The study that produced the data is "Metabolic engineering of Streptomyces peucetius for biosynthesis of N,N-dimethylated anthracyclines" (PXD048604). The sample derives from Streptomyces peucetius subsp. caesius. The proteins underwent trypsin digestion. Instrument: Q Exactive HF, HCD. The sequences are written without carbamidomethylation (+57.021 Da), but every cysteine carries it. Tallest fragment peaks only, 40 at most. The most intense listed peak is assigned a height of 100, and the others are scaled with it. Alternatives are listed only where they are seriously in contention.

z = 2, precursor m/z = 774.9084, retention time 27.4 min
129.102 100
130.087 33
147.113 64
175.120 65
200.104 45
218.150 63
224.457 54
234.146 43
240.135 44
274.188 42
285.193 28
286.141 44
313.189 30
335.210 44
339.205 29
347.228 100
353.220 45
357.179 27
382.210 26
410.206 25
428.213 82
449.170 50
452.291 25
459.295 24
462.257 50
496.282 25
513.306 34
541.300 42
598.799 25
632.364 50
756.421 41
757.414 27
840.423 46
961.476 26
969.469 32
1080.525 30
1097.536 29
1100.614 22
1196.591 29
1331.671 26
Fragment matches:
ion	m/z
y1	147.113
y2	218.150
y4	459.295
y7	840.423
y8	969.469
y9	1097.536
y10	1196.591
y10 2+	598.799
b2	240.135
b3	353.220
b4	452.291
b8	961.476
b11	1331.671
y1-H2O	129.102
y1-NH3	130.087
b3-H2O	335.210
int(LQA)	313.189
int(VQE)	357.179
Interpretation: (-17.03)-QKIVQEHDELQAK, probability 99%
Mods: cyclisation to pyroglutamate on the N-terminus
Calculated mass: 1547.7944 Da
Error: +5.1 ppm
Explained intensity: 43%
Bond coverage: 9 of 12
Source protein: DNA gyrase subunit A (gyrA, A0ABY6I8N7)
Taxon: Streptomyces peucetius
Residues the ladder does not order: Q1-K2, H7-D8, L10-Q11